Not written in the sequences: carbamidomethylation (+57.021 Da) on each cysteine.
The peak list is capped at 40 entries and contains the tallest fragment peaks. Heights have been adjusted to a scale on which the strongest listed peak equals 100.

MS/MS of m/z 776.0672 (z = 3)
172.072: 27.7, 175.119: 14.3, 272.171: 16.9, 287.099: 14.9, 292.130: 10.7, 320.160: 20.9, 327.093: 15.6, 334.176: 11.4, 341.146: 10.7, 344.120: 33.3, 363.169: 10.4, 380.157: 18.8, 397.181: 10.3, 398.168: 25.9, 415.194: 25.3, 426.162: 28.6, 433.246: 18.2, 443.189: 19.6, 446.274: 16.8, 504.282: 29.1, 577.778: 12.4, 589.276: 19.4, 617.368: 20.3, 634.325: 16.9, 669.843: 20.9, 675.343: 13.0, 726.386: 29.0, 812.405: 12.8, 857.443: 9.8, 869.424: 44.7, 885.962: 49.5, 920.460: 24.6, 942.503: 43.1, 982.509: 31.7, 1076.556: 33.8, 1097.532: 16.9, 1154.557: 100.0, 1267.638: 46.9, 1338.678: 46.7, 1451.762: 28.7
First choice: NGDGVIGYVLAIGDIGHNDSIAR (99%)
Molecular formula: C100H160N30O34
Cleavages seen: 17 of 22
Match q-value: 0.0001
Precursor neutral mass: 2325.180 Da
Annotated peaks:
- 172.07: b(2)
- 175.12: y(1)
- 287.10: b(3)
- 320.16: internal GYV
- 327.09: b(4)-NH3
- 334.18: internal IGY
- 344.12: b(4)
- 415.19: a(5)
- 426.16: b(5)-NH3
- 433.25: internal VIGY
- 443.19: b(5)
- 446.27: y(4)
- 577.78: y(11)++
- 634.33: y(12)++
- 669.84: y(13)++
- 675.34: y(6)
- 726.39: y(14)++
- 812.41: y(7)
- 857.44: y(16)++
- 869.42: y(8)
- 885.96: y(17)++
- 942.50: y(18)++
- 982.51: y(9)
- 1097.53: y(10)
- 1154.56: y(11)
- 1267.64: y(12)
- 1338.68: y(13)
- 1451.76: y(14)

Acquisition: Digestion: trypsin.